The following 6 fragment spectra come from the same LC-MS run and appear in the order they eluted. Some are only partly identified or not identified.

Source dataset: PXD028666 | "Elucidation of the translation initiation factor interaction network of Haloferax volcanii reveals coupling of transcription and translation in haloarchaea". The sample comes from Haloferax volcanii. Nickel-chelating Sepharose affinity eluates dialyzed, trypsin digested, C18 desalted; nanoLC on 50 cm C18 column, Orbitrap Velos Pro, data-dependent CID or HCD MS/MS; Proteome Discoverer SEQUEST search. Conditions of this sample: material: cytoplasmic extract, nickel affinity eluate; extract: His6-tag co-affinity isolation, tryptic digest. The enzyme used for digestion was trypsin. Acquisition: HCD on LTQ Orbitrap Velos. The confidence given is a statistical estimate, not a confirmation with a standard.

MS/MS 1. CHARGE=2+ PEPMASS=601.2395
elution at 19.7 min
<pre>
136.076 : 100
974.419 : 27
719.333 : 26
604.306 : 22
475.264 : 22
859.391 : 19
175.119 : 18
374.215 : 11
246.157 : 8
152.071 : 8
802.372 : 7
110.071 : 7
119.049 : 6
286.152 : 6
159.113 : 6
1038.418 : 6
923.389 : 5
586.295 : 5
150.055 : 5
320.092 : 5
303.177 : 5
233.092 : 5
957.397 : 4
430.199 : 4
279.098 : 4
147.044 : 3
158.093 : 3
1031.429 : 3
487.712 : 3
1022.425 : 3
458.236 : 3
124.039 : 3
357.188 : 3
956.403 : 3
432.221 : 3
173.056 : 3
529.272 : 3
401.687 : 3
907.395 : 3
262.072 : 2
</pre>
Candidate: YN(+0.98)GM(+15.99)DETAQR 0.99
Bond coverage: 8 of 9
Explained peaks: 136.08 imm Y, 158.09 y1-NH3, 173.06 int N(+0.98)G, 175.12 y1, 262.07 b2-NH3, 279.10 b2, 286.15 y2-NH3, 303.18 y2, 320.09 int N(+0.98)GM(+15.99), 357.19 y3-NH3, 374.22 y3, 458.24 y4-NH3, 475.26 y4, 586.30 y5-H2O, 604.31 y5, 719.33 y6, 802.37 y7-CH4SO, 859.39 y8-CH4SO, 923.39 y8, 974.42 y9-CH4SO, 1038.42 y9

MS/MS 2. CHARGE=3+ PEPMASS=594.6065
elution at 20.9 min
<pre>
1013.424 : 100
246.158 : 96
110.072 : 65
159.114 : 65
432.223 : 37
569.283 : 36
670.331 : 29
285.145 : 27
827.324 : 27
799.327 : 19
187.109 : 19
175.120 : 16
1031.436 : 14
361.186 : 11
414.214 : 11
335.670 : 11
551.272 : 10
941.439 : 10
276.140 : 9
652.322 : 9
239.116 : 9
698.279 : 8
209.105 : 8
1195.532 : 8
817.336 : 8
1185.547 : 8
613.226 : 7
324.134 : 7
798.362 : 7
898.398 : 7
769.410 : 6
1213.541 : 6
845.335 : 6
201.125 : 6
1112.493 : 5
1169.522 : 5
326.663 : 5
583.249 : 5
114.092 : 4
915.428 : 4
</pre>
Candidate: no reliable match

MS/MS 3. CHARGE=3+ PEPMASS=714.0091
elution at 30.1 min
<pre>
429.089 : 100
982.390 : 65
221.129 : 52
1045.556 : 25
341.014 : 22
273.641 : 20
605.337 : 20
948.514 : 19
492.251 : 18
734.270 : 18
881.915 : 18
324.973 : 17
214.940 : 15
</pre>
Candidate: TFESMRDDLPGSAQIVMSR 0.90
Bond coverage: 5 of 18 | Protein's organism: Haloferax volcanii
Explained peaks: 221.13 a2, 492.25 y4, 605.34 y5, 881.92 y16(2+), 982.39 b8, 1045.56 y10

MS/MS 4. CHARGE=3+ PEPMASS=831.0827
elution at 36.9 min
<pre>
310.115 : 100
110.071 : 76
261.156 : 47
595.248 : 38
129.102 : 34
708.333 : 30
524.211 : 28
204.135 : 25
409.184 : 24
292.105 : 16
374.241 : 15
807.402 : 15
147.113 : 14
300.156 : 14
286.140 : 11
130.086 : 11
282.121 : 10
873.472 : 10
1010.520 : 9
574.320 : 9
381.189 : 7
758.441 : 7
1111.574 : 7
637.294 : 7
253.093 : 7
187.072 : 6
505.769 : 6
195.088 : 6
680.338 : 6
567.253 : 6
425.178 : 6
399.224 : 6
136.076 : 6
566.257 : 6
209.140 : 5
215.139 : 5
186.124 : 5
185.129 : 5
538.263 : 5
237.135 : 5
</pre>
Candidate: not identified

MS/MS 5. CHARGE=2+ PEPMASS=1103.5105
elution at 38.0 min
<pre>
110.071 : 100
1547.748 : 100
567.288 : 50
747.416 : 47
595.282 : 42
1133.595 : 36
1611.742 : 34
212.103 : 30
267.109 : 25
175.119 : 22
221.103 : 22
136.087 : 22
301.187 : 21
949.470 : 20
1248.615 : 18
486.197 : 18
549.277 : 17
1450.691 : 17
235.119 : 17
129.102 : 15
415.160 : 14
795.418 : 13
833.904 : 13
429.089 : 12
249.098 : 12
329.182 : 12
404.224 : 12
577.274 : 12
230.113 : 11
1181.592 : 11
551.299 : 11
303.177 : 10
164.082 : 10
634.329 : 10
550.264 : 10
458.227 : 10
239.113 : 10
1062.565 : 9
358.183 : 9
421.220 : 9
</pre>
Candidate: ATGVEHP(+15.99)W(+15.99)DAISDLMFTQR 0.40
Explained peaks: 110.07 imm H, 175.12 y1, 212.10 b3-H2O, 230.11 b3, 301.19 a4, 303.18 y2, 329.18 b4, 404.22 y3, 458.23 b5, 551.30 y4, 567.29 a6, 577.27 b6-H2O, 595.28 b6, 795.42 y6, 1181.59 y10, 1611.74 y13

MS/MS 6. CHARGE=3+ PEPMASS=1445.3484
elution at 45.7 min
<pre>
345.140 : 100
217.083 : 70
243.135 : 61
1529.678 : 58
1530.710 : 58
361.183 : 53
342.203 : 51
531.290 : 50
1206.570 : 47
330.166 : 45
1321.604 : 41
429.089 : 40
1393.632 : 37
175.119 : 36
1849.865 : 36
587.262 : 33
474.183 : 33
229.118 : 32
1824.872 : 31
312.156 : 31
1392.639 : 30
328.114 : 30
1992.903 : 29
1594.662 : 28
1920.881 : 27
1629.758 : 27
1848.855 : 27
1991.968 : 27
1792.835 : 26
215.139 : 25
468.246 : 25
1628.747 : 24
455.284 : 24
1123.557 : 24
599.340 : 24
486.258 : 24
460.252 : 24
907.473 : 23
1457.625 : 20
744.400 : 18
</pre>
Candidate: LESEQVTGVLDLILSEMADAYAAGYVHADM(+15.99)SEYNVAVGER with an M+2 precursor 0.60; or LESEQVTGVLDLILSEM(+15.99)ADAYAAGYVHADMSEYNVAVGER with an M+2 precursor 0.25
Explained peaks for the leading candidate: 175.12 y1, 215.14 a2, 243.14 b2, 312.16 b3-H2O, 330.17 b3, 342.20 int LDL, 345.14 int SEQ, 361.18 y3, 455.28 int LDLI, 460.25 y4, 474.18 int ESEQ, 531.29 y5, 587.26 b5, 744.40 y7, 907.47 y8, 1206.57 y11-CH4SO, 1321.60 y12-CH4SO, 1392.64 y13-CH4SO, 1393.63 y13-CH4SO M+1, 1629.76 y30-H2O(2+), 1848.86 y17-CH4SO, 1849.87 y17-CH4SO M+1